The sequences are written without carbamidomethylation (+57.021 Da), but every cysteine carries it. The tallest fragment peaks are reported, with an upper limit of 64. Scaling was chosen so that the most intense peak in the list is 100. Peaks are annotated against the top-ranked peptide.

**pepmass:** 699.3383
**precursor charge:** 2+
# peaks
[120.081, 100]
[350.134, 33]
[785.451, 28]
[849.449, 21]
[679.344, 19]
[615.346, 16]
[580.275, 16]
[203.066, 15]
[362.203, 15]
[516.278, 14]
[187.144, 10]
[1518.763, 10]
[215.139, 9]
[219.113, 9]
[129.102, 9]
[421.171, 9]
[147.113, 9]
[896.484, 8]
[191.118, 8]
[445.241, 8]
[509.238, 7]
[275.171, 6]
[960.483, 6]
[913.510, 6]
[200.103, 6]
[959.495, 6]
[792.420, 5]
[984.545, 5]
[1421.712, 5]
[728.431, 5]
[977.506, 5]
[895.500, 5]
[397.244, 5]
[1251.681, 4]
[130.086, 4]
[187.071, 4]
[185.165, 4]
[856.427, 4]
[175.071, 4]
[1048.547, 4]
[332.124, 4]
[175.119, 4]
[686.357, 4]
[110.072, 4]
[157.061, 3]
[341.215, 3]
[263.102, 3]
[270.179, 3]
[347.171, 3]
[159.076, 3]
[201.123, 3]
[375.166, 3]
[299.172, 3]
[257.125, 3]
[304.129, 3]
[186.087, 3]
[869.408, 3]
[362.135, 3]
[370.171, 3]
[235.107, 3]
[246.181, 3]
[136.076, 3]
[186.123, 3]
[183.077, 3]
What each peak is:
147.11	y1+
275.17	y3+
362.20	y4+
509.24	y5+
580.28	y6+
679.34	y7+
849.45	y9+
977.51	y10+
1048.55	y11+
203.07	b2+
350.13	b3+
421.17	b4+
129.10	y1-H2O+
130.09	y1-NH3+
201.12	y2-NH3+
445.24	y5-CH4SO+
516.28	y6-CH4SO+
615.35	y7-CH4SO+
728.43	y8-CH4SO+
785.45	y9-CH4SO+
913.51	y10-CH4SO+
959.50	y10-H2O+
960.48	y10-NH3+
984.55	y11-CH4SO+
332.12	b3-H2O+
175.07	a2+
186.09	int QG
191.12	int FA-CO
200.10	int AQ
219.11	int FA
235.11	int DF-CO
257.13	int AQG
263.10	int DF
270.18	int GIV
299.17	int QGI
341.22	int GIVA
347.17	int FAQ
120.08	imm. F
Candidate peptides:
  SDFAQGIVAM[+15.9949]SGAK (near certain, 99%)
Elemental formula: C59H96N16O21S
Calculated mass: 1396.6657 Da
Precursor error: -2.6 ppm
Residues whose order the peaks leave open: S1-D2, G6-I7, G12-A13

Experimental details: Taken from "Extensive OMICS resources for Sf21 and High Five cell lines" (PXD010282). The study's record names Spodoptera frugiperda and Trichoplusia ni. The sample: strain: Sf21; material: cells; extract: tryptic peptides, high pH reversed-phase prefractionated; method: MaxQuant Andromeda peak list, HCD FTMS. Digestion protease: trypsin. Fragment m/z values are singly charged equivalents where a charge could be assigned, and as recorded otherwise.